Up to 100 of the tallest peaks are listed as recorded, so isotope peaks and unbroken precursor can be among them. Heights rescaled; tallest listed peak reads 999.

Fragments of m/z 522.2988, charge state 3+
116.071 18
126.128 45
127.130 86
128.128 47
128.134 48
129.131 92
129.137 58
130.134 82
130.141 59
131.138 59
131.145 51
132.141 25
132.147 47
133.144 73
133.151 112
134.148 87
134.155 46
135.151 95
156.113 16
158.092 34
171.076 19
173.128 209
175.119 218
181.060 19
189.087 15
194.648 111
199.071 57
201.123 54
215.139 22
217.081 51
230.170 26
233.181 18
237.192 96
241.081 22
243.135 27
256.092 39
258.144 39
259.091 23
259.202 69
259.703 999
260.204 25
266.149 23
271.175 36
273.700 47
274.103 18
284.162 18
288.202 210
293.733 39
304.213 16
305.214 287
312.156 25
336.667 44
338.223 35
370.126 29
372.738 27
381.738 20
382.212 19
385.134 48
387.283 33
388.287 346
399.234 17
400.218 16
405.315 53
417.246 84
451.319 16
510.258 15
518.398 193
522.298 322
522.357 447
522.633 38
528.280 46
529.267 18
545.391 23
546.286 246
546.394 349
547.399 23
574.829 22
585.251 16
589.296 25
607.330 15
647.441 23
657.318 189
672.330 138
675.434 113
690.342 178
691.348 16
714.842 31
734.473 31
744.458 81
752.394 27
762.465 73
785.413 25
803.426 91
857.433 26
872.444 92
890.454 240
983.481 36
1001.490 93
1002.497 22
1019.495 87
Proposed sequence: K(+304.21)LESTLDGLER
Match confidence: toss-up, 55%
Runners-up: K(+304.21)LESLTDGLER - long shot, 10%; other - long shot, 35%
The order of two neighbouring residues is in doubt.
Neutral mass: 1563.875 Da
Ion assignments, assuming the first:
m/z 175.119: y1+
m/z 417.246: y3+
m/z 589.296: y5+
m/z 803.426: y7+
m/z 890.454: y8+
m/z 1019.495: y9+
m/z 510.258: y9++
m/z 546.394: b2+
m/z 273.700: b2++
m/z 675.434: b3+
m/z 338.223: b3++
m/z 762.465: b4+
m/z 381.738: b4++
m/z 574.829: b8++
m/z 158.092: y1-NH3+
m/z 399.234: y3-H2O+
m/z 400.218: y3-NH3+
m/z 785.413: y7-H2O+
m/z 872.444: y8-H2O+
m/z 1001.490: y9-H2O+
m/z 744.458: b4-H2O+
m/z 372.738: b4-H2O++
m/z 405.315: a1+
m/z 518.398: a2+
m/z 647.441: a3+
m/z 734.473: a4+
m/z 522.298: prec+++
m/z 305.214: whole tag
m/z 126.128: tag reporter
m/z 127.130: tag reporter
m/z 128.128: tag reporter
m/z 128.134: tag reporter
m/z 129.131: tag reporter
m/z 129.137: tag reporter
m/z 130.134: tag reporter
m/z 130.141: tag reporter
m/z 131.138: tag reporter
m/z 131.145: tag reporter
m/z 132.141: tag reporter
m/z 132.147: tag reporter
m/z 133.144: tag reporter
m/z 133.151: tag reporter
m/z 134.148: tag reporter
m/z 134.155: tag reporter
m/z 135.151: tag reporter
m/z 522.633: prec+++ M+1
m/z 547.399: b2+ M+1
m/z 1002.497: y9-H2O+ M+1

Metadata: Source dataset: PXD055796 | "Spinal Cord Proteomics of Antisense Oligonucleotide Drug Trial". The biological source of the sample is Homo sapiens. Experimental condition: run type: fraction series; material: spinal cord tissue; extract: high-pH reversed-phase peptide fraction; fraction: 49. The proteins had been digested by trypsin. Mass spectrometer Orbitrap Astral, fragmentation HCD.